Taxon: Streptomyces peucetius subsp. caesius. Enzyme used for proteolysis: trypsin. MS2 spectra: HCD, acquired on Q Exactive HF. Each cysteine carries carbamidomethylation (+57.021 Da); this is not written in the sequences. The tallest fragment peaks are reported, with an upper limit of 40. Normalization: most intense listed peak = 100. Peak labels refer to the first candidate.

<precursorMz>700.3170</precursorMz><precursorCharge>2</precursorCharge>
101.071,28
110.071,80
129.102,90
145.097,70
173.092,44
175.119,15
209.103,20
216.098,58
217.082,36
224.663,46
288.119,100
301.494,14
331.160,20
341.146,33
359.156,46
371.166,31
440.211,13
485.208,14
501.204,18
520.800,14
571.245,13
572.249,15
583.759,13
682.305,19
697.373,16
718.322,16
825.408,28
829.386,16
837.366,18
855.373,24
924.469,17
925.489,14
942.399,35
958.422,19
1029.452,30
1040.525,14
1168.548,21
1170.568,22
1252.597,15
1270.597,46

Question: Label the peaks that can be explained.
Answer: {"y3 +HQS": 371.166, "y5 +EA": 571.245, "y6 +F": 718.322, "y7 +H": 855.373, "y8 +S": 942.399, "b2 +TA": 173.092, "b3 +D": 288.119, "b4 +A": 359.156, "b7 +VSH": 682.305, "b8 +F": 829.386, "b9 +E": 958.422, "b10 +A": 1029.452, "b11^2 +H": 583.759, "y2-18": 216.098, "y2-17": 217.082, "y7-18": 837.366, "b4-18": 341.146, "b5-18": 440.211, "a2": 145.097, "a4": 331.160, "internal-AH": 209.103, "internal-SHFE": 501.204, "immonium Q": 101.071, "immonium H": 110.071}

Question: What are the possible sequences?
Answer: TADAVSHFEAHQS
Match probability: 99%

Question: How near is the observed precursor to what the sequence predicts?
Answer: +2.2 ppm, based on a calculated m/z of 700.3155.

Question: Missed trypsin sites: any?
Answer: No site was missed.

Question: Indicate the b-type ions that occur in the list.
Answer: b2, b3, b4, b7, b8, b9, b10 and b11.

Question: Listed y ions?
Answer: y3, y5, y6, y7 and y8.